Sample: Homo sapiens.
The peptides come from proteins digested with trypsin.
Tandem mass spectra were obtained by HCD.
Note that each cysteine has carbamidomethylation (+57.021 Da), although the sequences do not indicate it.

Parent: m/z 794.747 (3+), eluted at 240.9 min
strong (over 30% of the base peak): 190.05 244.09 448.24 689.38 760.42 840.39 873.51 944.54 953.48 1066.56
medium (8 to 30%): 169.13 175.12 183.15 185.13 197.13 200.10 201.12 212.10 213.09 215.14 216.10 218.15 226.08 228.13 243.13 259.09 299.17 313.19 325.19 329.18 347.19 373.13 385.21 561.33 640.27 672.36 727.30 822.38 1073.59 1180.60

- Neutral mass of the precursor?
  2381.219 Da, found by subtracting 1.00728 from the m/z and multiplying the difference by 3.

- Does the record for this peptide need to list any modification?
  Yes, it has acetylation on the N-terminus and oxidation on M1.

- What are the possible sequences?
  [+42.0106]-M[+15.9949]ELAHSLLLNEEALAQITEAK (0.99)

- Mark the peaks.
    953.48 b8+
  760.42 y7+
  1066.56 b9+
  944.54 y9+
  840.39 b7+
  873.51 y8+
  448.24 y4+
  244.09 internal NE
  689.38 y6+
  190.05 b1+
  228.13 internal LN
  822.38 b7-H2O+
  218.15 y2+
  1073.59 y10+
  185.13 internal LA
  373.13 internal NEE
  201.12 y2-NH3+
  216.10 internal NE-CO
  672.36 y6-NH3+
  259.09 internal EE
  329.18 y3-H2O+
  347.19 y3+
  1180.60 b10+
  200.10 internal AQ
  640.27 b5+
  226.08 internal NE-H2O
  197.13 internal IT-H2O
  215.14 internal IT
  385.21 internal EALA
  313.19 internal LAQ
  243.13 internal EL

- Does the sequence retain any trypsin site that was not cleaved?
  No, none.

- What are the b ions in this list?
  b1, b5, b7, b8, b9 and b10.

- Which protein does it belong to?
  HEAT repeat-containing protein 5B (HEATR5B, Q9P2D3), residues 1 to 21.